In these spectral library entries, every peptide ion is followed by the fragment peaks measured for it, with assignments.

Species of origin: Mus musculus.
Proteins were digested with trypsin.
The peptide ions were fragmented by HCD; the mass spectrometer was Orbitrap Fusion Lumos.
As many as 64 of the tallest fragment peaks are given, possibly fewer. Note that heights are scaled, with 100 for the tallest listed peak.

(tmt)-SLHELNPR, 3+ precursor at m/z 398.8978
140.082 6
158.092 8 y(1)-NH3
169.097 2
175.119 28 y(1)
176.160 3
178.204 4
185.103 2
187.108 5
195.076 2
197.128 5
212.140 5
215.103 3
215.139 6 int. EL-CO
225.123 2 int. EL-H2O
228.134 4 int. LN
230.150 2
230.170 20 cleaved tag
231.061 4
239.114 2 int. HE-CO
243.134 3 int. EL
249.098 2 int. HE-H2O
254.161 2 y(2)-H2O
255.145 41 y(2)-NH3
262.181 2
267.109 4 int. HE
270.179 14
272.172 25 y(2)
284.176 16 b(3)++
287.192 4
289.207 19 a(1)
293.125 3
295.151 2
299.192 6
316.219 2
317.202 91 b(1)
330.130 9
334.700 2
335.135 5
348.698 6 b(4)++
352.161 4
365.193 3
369.188 10 y(3)-NH3
383.204 2 y(6)++
384.281 4
386.215 13 y(3)
401.287 2
402.291 45 a(2)
412.276 8 b(2)-H2O
414.748 4
428.746 4
430.286 100 b(2)
440.236 9
483.278 2
499.299 33 y(4)
539.305 3
539.350 10 a(3)
567.345 13 b(3)
610.330 7 y(5)-H2O
628.341 30 y(5)
636.321 2
653.347 7
696.387 3 b(4)
765.399 4 y(6)
766.431 4
Estimated confidence: 99%

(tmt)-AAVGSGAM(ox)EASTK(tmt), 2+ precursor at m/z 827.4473
178.204 5
185.165 4
203.066 6
230.170 29 cleaved tag
242.077 3
242.150 6
244.093 8
260.088 29
273.212 5 a(1)
285.119 7
301.207 9 b(1)
303.130 12
313.114 12
328.151 3
331.125 26
344.250 3 a(2)
357.177 4
372.245 14 b(2)
376.276 32 y(1)
385.172 5
399.187 5
416.214 10
426.199 9
443.318 8 a(3)
444.209 9
471.313 10 b(3)
477.324 6 y(2)
487.308 5
504.335 21
528.335 5 b(4)
564.356 6 y(3)
575.372 18
615.367 4 b(5)
635.392 7 y(4)
662.404 23
672.388 3 b(6)
743.425 6 b(7)
752.430 9
763.451 10
764.436 5 y(5)
786.443 4
795.449 100 precursor-CH4SO++
819.936 4
820.473 21
847.471 4 y(6)-CH4SO
871.483 4
876.486 3
889.494 54
955.505 5 b(9)-CH4SO
975.531 5 y(8)-CH4SO
986.511 5
987.495 5
1004.521 60
1026.541 3 b(10)-CH4SO
1053.495 4
1062.561 5 y(9)-CH4SO
1103.589 29
1119.584 16 y(10)-CH4SO
1216.674 5
1218.653 6 y(11)-CH4SO
1289.689 7 y(12)-CH4SO
1360.727 5
1432.761 16
1435.771 14
Estimated confidence: 99%

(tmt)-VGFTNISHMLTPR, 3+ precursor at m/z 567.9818
120.081 6 immonium F
159.092 4
175.119 6 y(1)
178.204 4
193.108 5
197.103 4 int. SH-CO
225.098 11 int. SH
230.170 12 cleaved tag
255.145 17 y(2)-NH3
269.107 7 int. HM
272.172 11 y(2)
301.244 5 a(1)
308.687 6
329.239 9 b(1)
356.139 8 int. SHM
356.193 3 y(3)-NH3
364.181 4
373.220 6 y(3)
376.276 6
377.705 9 y(6)++
386.260 18 b(2)
442.277 4
466.258 3
468.293 6 y(4)-H2O
469.223 3 int. ISHM
486.304 25 y(4)
490.319 10
505.334 11 a(3)
533.329 36 b(3)
534.296 5 b(8)-H2O++
543.301 3 b(8)++
552.260 3
570.271 3
573.318 6
590.350 6
596.360 3
599.333 3 y(5)-H2O
606.381 6 a(4)
616.366 14 b(4)-H2O
617.344 59 y(5)
634.376 31 b(4)
676.398 6
682.408 3
700.419 4
704.393 4
710.377 4
720.424 16 a(5)
730.409 6 b(5)-H2O
747.429 3
748.419 100 b(5)
754.403 37 y(6)
771.456 9
797.408 6
823.424 6 y(7)-H2O
833.508 10 a(6)
841.435 43 y(7)
861.503 17 b(6)
884.540 3
920.540 4 a(7)
930.524 15 b(7)-H2O
931.515 3 b(7)-NH3
948.534 23 b(7)
954.518 6 y(8)
1068.561 4 y(9)
Estimated confidence: 99%

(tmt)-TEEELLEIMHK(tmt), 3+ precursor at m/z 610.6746
120.081 1
136.076 1
156.077 2
166.061 1
169.134 2
178.200 19
178.207 7
197.129 2
215.139 4 int. EL-CO
217.137 2
230.170 28 cleaved tag
241.112 1 int. MH-CO
243.134 6 int. EL
248.165 2
257.171 35 y(2)++
269.106 5 int. MH
313.243 2
322.691 8 y(3)++
330.270 2
331.218 4 b(1)
358.219 1
359.216 2
359.250 2 y(1)-NH3
359.677 1
376.276 54 y(1)
379.234 3 y(4)++
386.260 2
432.266 1 a(2)
434.749 2 y(5)-H2O++
443.754 1 y(5)++
460.261 6 b(2)
472.760 1
495.324 3 y(2)-H2O
512.331 1
513.335 58 y(2)
513.364 2
523.319 1
561.309 3 a(3)
589.303 21 b(3)
643.372 1
644.333 2
644.375 39 y(3)
649.369 1
690.350 13 a(4)
717.344 2
718.295 1
718.346 100 b(4)
757.458 13 y(4)
803.435 11 a(5)
813.419 3 b(5)-H2O
830.429 2
831.430 97 b(5)
868.488 3 y(5)-H2O
886.501 12 y(5)
916.518 5 a(6)
944.513 42 b(6)
999.585 4 y(6)
1045.561 7 a(7)
1055.548 1 b(7)-H2O
1073.556 64 b(7)
1158.640 2 a(8)
1186.639 10 b(8)
1317.679 3 b(9)
1391.749 1
Estimated confidence: 99%

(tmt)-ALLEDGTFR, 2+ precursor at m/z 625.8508
120.081 30 immonium F
136.076 7
158.092 9 y(1)-NH3
175.119 34 y(1)
176.160 3
178.201 12
188.160 4
190.098 7
230.170 41 cleaved tag
273.213 14 a(1)
301.208 32 b(1)
305.161 16 y(2)-NH3
322.188 5 y(2)
376.276 12
386.297 7 a(2)
414.292 31 b(2)
436.231 5
445.220 2
462.246 5 y(4)-H2O
463.230 5 y(4)-NH3
480.257 100 y(4)
499.381 4 a(3)
527.376 28 b(3)
532.366 6
578.257 4 y(5)-NH3
587.324 3
592.816 14
595.284 16 y(5)
603.838 5
616.846 5 precursor-H2O++
628.423 4 a(4)
643.362 4
647.393 5
656.418 24 b(4)
674.356 4
690.363 3
699.460 4
711.343 5
724.327 8 y(6)
771.445 60 b(5)
791.414 3
794.461 3
819.404 13 y(7)-H2O
824.426 4
828.466 24 b(6)
837.410 15 y(7)
844.461 6
885.488 7
901.519 12 a(7)
911.503 11 b(7)-H2O
915.499 4
918.472 4
929.514 20 b(7)
950.494 22 y(8)
1021.531 16
1027.497 3
1028.500 4
1048.584 3
1049.540 3
1075.544 8
1078.554 7
1092.567 27
1093.565 51
1096.575 40
Estimated confidence: 99%

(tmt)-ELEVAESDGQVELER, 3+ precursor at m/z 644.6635
120.081 3
157.061 2
158.092 2 y(1)-NH3
173.092 3 int. AE-CO
175.119 15 y(1)
178.199 7
178.206 6
181.060 2
183.113 2
184.060 2
186.087 4 int. GQ
199.071 2
201.087 5 int. AE
203.066 3 int. SD
215.139 3 int. LE-CO
229.118 4 int. EV
230.170 7 cleaved tag
243.134 3 int. LE
259.104 3
269.124 3
272.172 6
287.135 3 y(2)-NH3
301.114 2 int. DGQ
304.162 6 y(2)
331.218 2 a(1)
359.213 12 b(1)
370.136 2
371.120 2
376.276 4
400.219 2 y(3)-NH3
417.246 14 y(3)
444.302 3 a(2)
472.297 16 b(2)
505.318 4
528.278 3 y(4)-H2O
546.288 21 y(4)
573.344 11 a(3)
600.337 2
601.339 100 b(3)
623.320 4
650.371 2
672.413 9 a(4)
682.396 3 b(4)-H2O
700.408 65 b(4)
743.449 3 a(5)
756.387 3 y(6)-NH3
771.445 42 b(5)
773.414 5 y(6)
813.409 5 y(7)-NH3
830.436 34 y(7)
900.487 13 b(6)
945.463 13 y(8)
958.446 5
969.508 2 b(7)-H2O
987.519 2 b(7)
1014.485 4 y(9)-H2O
1015.473 2 y(9)-NH3
1032.495 22 y(9)
1102.547 4 b(8)
1143.527 5 y(10)-H2O
1161.536 8 y(10)
1186.558 3
1232.575 3 y(11)
1287.620 2 b(10)
Estimated confidence: 99%